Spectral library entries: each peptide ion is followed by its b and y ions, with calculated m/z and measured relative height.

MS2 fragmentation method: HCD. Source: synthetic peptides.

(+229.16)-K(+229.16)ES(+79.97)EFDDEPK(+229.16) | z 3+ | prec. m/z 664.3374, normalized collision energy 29
237.168 <70> y2^2+,
294.218 <130> b1^2+,
358.739 <300> b2^2+,
376.276 <250> y1,
442.238 <90> b3^2+,
473.328 <1000> y2,
506.759 <90> b4^2+,
580.294 <150> b5^2+,
587.428 <40> b1,
602.371 <480> y3,
637.807 <400> b6^2+,
695.321 <340> b7^2+,
717.398 <370> y4,
759.842 <170> b8^2+,
832.425 <220> y5,
979.493 <80> y6,
1108.536 <60> y7

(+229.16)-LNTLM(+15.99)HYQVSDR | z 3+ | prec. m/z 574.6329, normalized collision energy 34
175.119 <740> y1,
290.146 <40> y2,
343.254 <120> b1,
377.178 <200> y3,
452.717 <460> y7^2+,
457.297 <170> b2,
476.246 <360> y4,
478.265 <310> b6^2+,
526.235 <60> y8^2+,
558.345 <890> b3,
559.797 <110> b7^2+,
604.305 <900> y5,
623.826 <130> b8^2+,
671.429 <570> b4,
673.360 <30> b9^2+,
767.368 <1000> y6,
774.390 <60> b11^2+,
818.464 <380> b5,
904.427 <320> y7,
955.523 <30> b6,
1051.463 <40> y8

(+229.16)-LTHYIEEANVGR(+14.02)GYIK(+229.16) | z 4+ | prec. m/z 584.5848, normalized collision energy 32
291.184 <760> b3^2+,
343.254 <60> b1,
372.716 <930> b4^2+,
376.276 <100> y1,
429.258 <210> b5^2+,
444.302 <220> b2,
468.795 <90> y6^2+,
489.360 <40> y2,
493.779 <210> b6^2+,
518.329 <60> y7^2+,
558.300 <120> b7^2+,
575.351 <190> y8^2+,
581.361 <1000> b3,
593.819 <40> b8^2+,
610.869 <330> y9^2+,
631.346 <10> y14^3+,
650.840 <30> b9^2+,
652.423 <10> y3,
675.391 <390> y10^2+,
700.375 <10> b10^2+,
709.445 <50> y4,
739.912 <830> y11^2+,
744.424 <130> b4,
796.454 <360> y12^2+,
857.508 <10> b5,
877.986 <60> y13^2+

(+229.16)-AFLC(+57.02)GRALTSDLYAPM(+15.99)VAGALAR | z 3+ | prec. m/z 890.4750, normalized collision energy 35
175.119 <190> y1,
246.156 <20> y2,
301.207 <140> b1,
359.240 <20> y3,
430.277 <30> y4,
448.276 <90> b2,
451.250 <90> y9^2+,
467.760 <100> b6^2+,
486.768 <10> y10^2+,
487.299 <80> y5,
503.279 <20> b7^2+,
558.336 <120> y6,
559.821 <30> b8^2+,
561.360 <80> b3,
610.345 <30> b9^2+,
653.861 <30> b10^2+,
657.404 <120> y7,
711.374 <1000> b11^2+,
721.390 <60> b4,
767.916 <330> b12^2+,
778.412 <30> b5,
804.440 <20> y8,
849.448 <380> b13^2+,
884.966 <470> b14^2+,
901.492 <100> y9,
933.493 <20> b15^2+,
934.513 <20> b6,
972.530 <40> y10,
975.017 <70> y19^2+,
1007.010 <30> b16^2+,
1056.545 <10> b17^2+,
1111.575 <10> y21^2+,
1118.634 <10> b8,
1120.574 <20> b19^2+,
1135.593 <30> y11,
1248.677 <70> y12,
1421.741 <60> b11,
1534.825 <30> b12,
1697.888 <20> b13,
1768.925 <50> b14

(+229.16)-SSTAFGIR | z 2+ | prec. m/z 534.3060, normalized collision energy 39
175.119 <1000> y1,
288.203 <40> y2,
317.202 <140> b1,
345.224 <40> y3,
404.234 <80> b2,
492.293 <110> y4,
505.282 <230> b3,
563.330 <80> y5,
576.319 <610> b4,
664.378 <60> y6,
723.387 <260> b5,
751.410 <120> y7,
780.409 <660> b6

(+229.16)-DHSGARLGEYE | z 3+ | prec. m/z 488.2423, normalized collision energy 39
148.060 <690> y1,
241.632 <290> b2^2+,
285.148 <70> b3^2+,
311.124 <130> y2,
313.658 <80> b4^2+,
345.197 <770> b1,
349.177 <40> b5^2+,
419.209 <130> y7^2+,
427.228 <220> b6^2+,
482.256 <230> b2,
483.770 <30> b7^2+,
512.280 <220> b8^2+,
569.288 <30> b3,
576.802 <1000> b9^2+,
626.310 <40> b4,
658.333 <30> b10^2+,
697.347 <30> b5,
766.373 <20> y6,
837.410 <30> y7,
894.432 <80> y8,
981.464 <50> y9

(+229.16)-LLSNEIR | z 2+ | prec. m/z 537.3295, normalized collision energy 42
175.119 <820> y1,
288.203 <1000> y2,
343.254 <440> b1,
417.246 <30> y3,
456.338 <270> b2,
531.289 <30> y4,
543.370 <200> b3,
618.321 <80> y5,
657.413 <320> b4,
731.405 <140> y6,
786.456 <310> b5

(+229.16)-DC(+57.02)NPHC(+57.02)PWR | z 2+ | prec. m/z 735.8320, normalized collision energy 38
175.119 <570> y1,
345.197 <460> b1,
427.195 <260> b5^2+,
458.251 <380> y3,
505.228 <260> b2,
507.210 <210> b6^2+,
555.737 <70> b7^2+,
618.282 <270> y4,
619.271 <1000> b3,
716.323 <170> b4,
755.341 <80> y5,
852.393 <600> y6,
853.382 <600> b5,
966.436 <130> y7,
1013.413 <220> b6,
1126.467 <430> y8

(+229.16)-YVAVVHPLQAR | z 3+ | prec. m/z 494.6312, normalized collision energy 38
175.119 <190> y1,
246.156 <40> y2,
292.679 <70> y5^2+,
361.209 <20> y6^2+,
374.215 <120> y3,
393.234 <160> b1,
487.299 <190> y4,
492.302 <270> b2,
495.796 <20> y9^2+,
563.339 <830> b3,
584.352 <1000> y5,
662.407 <750> b4,
721.410 <100> y6,
761.476 <290> b5,
820.479 <30> y7

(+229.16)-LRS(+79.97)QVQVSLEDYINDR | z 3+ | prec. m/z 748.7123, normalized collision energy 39
175.119 <1000> y1,
250.181 <210> b2^2+,
290.146 <70> y2,
333.681 <230> b3^2+,
343.254 <130> b1,
397.710 <60> b4^2+,
404.189 <150> y3,
447.244 <200> b5^2+,
499.355 <50> b2,
511.273 <550> b6^2+,
517.273 <140> y4,
560.807 <120> b7^2+,
604.323 <40> b8^2+,
680.336 <790> y5,
782.900 <150> b11^2+,
795.363 <260> y6,
864.432 <30> b12^2+,
924.406 <210> y7,
1037.490 <100> y8,
1124.522 <250> y9,
1223.590 <120> y10,
1351.649 <40> y11

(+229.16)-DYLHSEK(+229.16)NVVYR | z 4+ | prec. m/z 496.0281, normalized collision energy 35
175.119 <150> y1,
338.182 <40> y2,
345.197 <250> b1,
379.705 <120> b4^2+,
423.221 <70> b5^2+,
437.251 <80> y3,
444.583 <50> b7^3+,
454.256 <130> y9^3+,
482.598 <120> b8^3+,
487.743 <30> b6^2+,
504.314 <170> y6^2+,
508.260 <530> b2,
515.621 <80> b9^3+,
536.319 <40> y4,
546.305 <30> y11^3+,
548.643 <20> b10^3+,
568.835 <220> y7^2+,
602.998 <50> b11^3+,
612.351 <1000> y8^2+,
621.345 <590> b3,
650.362 <70> y5,
666.372 <10> b7^2+,
680.880 <180> y9^2+,
737.422 <10> y10^2+,
758.403 <20> b4